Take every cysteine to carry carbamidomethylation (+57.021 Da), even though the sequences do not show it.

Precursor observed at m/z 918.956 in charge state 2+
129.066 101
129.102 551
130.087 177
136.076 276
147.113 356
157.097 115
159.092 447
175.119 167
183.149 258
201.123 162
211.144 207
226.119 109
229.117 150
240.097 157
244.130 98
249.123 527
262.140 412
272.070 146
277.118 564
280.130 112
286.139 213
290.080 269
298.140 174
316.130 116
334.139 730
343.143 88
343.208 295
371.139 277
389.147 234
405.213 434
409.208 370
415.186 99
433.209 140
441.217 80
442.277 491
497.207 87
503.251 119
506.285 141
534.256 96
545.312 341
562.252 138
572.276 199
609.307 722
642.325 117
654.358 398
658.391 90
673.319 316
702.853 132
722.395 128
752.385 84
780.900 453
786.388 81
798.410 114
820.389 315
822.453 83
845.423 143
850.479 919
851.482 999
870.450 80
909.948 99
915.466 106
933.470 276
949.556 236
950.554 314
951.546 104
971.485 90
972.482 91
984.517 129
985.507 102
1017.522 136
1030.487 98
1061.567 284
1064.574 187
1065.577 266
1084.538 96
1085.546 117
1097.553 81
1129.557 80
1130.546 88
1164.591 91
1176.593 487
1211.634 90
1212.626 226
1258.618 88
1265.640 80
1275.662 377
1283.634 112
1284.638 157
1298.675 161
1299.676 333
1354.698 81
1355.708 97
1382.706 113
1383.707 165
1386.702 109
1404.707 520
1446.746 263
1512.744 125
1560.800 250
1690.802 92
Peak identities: 129.102 = y1-18, 130.087 = y1-17, 136.076 = Y immonium, 147.113 = y1, 244.130 = y2-18, 249.123 = a2, 262.140 = y2, 277.118 = b2, 286.139 = internal EGV, 316.130 = b3-18, 334.139 = b3, 405.213 = a4, 409.208 = y3, 433.209 = b4, 534.256 = a5, 562.252 = b5, 572.276 = y4, 673.319 = y5, 702.853 = y11^2+, 752.385 = y12^2+, 780.900 = y13^2+, 820.389 = y6, 845.423 = y14^2+, 909.948 = precursor-18^2+, 915.466 = y7-18, 933.470 = y7, 1017.522 = b9, 1061.567 = y8, 1164.591 = b10, 1176.593 = y9, 1265.640 = b11, 1275.662 = y10, 1386.702 = y11-18, 1404.707 = y11, 1560.800 = y13, 1690.802 = b14
Match: FEGVEVDKLFTYFDK, probability 99%
PTMs: none | Elemental formula: C88H125N17O26 | Explained intensity: 44% | Bonds covered: 14 of 14 | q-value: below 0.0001 | Measured neutral mass: 1835.897 Da | Order taken from the database: none

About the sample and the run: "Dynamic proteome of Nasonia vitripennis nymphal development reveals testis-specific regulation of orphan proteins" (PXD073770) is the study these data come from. The sample analysed here came from Nasonia vitripennis. Enzymatic digestion was performed using trypsin. Spectra were acquired on Q Exactive HF.